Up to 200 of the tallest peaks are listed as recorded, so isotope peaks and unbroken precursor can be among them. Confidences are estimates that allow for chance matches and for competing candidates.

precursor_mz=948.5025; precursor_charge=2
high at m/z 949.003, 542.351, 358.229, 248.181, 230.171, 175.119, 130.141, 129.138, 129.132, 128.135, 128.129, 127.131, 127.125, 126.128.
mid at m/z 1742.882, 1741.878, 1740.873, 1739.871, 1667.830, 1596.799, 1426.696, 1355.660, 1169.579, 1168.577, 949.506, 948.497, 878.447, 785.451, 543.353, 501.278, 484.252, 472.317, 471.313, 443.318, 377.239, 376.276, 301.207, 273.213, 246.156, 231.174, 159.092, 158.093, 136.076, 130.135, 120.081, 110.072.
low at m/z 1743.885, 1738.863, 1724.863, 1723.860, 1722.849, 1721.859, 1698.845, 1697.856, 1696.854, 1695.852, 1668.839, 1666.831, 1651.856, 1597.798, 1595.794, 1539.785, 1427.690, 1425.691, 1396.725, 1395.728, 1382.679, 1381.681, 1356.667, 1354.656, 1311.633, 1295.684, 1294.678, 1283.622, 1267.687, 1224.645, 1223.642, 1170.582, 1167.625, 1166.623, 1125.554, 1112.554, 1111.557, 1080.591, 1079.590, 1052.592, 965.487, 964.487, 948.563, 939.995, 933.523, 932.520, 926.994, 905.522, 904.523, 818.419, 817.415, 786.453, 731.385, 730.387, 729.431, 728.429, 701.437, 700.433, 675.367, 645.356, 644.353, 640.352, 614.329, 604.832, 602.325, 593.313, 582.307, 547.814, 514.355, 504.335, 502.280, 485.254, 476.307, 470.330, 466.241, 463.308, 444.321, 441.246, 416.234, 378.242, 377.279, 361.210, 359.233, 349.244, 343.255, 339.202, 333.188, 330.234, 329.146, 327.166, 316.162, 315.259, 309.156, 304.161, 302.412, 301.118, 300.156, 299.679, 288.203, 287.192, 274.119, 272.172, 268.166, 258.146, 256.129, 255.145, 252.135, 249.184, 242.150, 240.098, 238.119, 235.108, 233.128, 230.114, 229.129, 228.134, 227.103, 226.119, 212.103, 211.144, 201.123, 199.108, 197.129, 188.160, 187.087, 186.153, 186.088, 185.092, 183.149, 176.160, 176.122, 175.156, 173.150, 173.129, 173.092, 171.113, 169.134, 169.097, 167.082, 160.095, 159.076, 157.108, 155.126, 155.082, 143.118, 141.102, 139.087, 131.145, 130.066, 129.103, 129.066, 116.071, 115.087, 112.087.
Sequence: [TMT6plex]-AGIAWGFFSGATPASAR
Reliability: near certain
PTMs: a TMT 6/10/11-plex tag on the N-terminus | Chemical formula: C85[13C]4H131N22[15N]O23 | Theoretical neutral mass: 1894.9893 Da | Bonds covered: 15 of 16 | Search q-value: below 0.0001
Fragment matches: 127.131 reporter ion, 230.171 intact tag, 130.141 reporter ion, 127.125 reporter ion, 129.132 reporter ion, 128.129 reporter ion, 128.135 reporter ion, 126.128 reporter ion, 129.138 reporter ion, 542.351 b4, 358.229 b2, 175.119 y1, 471.313 b3, 130.135 reporter ion, 443.318 a3, 120.081 F immonium, 301.207 b1, 273.213 a1, 785.451 b6, 501.278 y5, 484.252 y5-NH3, 159.092 W immonium, 1168.577 y12, 948.497 precursor^2+, 246.156 y2, 158.093 y1-NH3, 472.317 b3 isotope, 543.353 b4 isotope, 231.174 intact tag isotope, 1425.691 y14, 1354.656 y13, 728.429 b5, 932.520 b7, 964.487 y10, 786.453 b6 isotope, 817.415 y9, 933.523 b7 isotope, 700.433 a5, 169.097 internal PA, 444.321 a3 isotope, 359.233 b2 isotope, 256.129 internal PAS, 112.087 R-NH3 immonium, 514.355 a4, 939.995 precursor-NH3^2+, 730.387 y8, 212.103 internal GAT-H2O, 1111.557 y11, 131.145 reporter ion, 155.082 internal AT-H2O, 141.102 internal PA-CO, 1112.554 y11 isotope, 965.487 y10 isotope, 327.166 internal GATP, 330.234 a2, 1595.794 y16, 159.076 internal AS, 502.280 y5 isotope, 229.129 y2-NH3, 1224.645 b10 isotope, 485.254 y5-NH3 isotope, 701.437 a5 isotope, 602.325 y6, 199.108 internal TP, 729.431 b5 isotope, 1079.590 b8, 1223.642 b10, 316.162 y3-NH3, 1167.625 b9 isotope, 904.523 a7, 818.419 y9 isotope, 242.150 internal GIA, 1294.678 b11, 731.385 y8 isotope, 1166.623 b9, 333.188 y3, 171.113 internal GI, 129.066 internal GA, 173.092 internal AT, 1080.591 b8 isotope, 1395.728 b12, 230.114 internal GAT, 157.108 y1-H2O, 143.118 internal GI-CO, 176.122 y1 isotope, 160.095 W immonium isotope, 235.108 internal FS, 238.119 internal PAS-H2O

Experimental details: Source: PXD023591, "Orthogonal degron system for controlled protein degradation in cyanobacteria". Sample organism: Synechococcus elongatus PCC 7942 = FACHB-805. The sample: strain: PCC 7942; method: TMT labelling, nanoLC-MS/MS Q Exactive HF-X, HCD DDA; mixed conditions: uninduced, 2 h induced, 4 h induced degron system (3 replicates each). Digestion protease: trypsin.